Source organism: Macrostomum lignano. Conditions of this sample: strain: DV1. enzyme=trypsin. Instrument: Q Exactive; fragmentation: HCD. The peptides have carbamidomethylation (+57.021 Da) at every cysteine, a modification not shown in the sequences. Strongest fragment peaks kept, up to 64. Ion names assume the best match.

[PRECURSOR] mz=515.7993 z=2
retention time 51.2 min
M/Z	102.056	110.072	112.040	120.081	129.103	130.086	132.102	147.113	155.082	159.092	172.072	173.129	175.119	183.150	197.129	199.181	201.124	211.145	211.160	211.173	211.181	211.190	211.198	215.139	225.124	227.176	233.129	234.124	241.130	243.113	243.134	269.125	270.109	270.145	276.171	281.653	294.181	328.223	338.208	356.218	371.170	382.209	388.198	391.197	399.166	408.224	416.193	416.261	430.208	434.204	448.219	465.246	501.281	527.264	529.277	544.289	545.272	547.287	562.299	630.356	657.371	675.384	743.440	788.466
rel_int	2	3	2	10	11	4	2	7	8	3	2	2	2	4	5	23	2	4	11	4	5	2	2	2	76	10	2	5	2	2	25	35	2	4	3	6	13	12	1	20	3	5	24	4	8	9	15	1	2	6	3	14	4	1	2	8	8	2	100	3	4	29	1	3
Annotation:
m/z 147.113: y1 +K
m/z 294.181: y2 +F
m/z 408.224: y3 +N
m/z 465.246: y4 +G
m/z 233.129: y4(2+)
m/z 562.299: y5 +P
m/z 281.653: y5(2+)
m/z 675.384: y6 +I
m/z 788.466: y7 +I
m/z 243.134: b2 +[Acetyl]-SL
m/z 356.218: b3 +I
m/z 129.103: y1-H2O
m/z 130.086: y1-NH3
m/z 276.171: y2-H2O
m/z 391.197: y3-NH3
m/z 448.219: y4-NH3
m/z 545.272: y5-NH3
m/z 225.124: b2-H2O
m/z 338.208: b3-H2O
m/z 102.056: a1
m/z 215.139: a2
m/z 328.223: a3
m/z 155.082: int. PG
m/z 172.072: int. GN
m/z 183.150: int. IP-CO
m/z 199.181: int. LI-CO
m/z 211.145: int. IP
m/z 227.176: int. LI
m/z 269.125: int. PGN
m/z 382.209: int. IPGN
m/z 416.193: int. PGNF
m/z 120.081: imm. F
Top candidate: [Acetyl]-SLIIPGNFK (secure, 99%)
Molecular formula: C49H79N11O13
Intensity explained: 78%
Protein: Small ribosomal subunit protein uS13 (A0A1I8F228)
Measured neutral mass: 1029.584 Da
Stretches of unproven order: S1-L2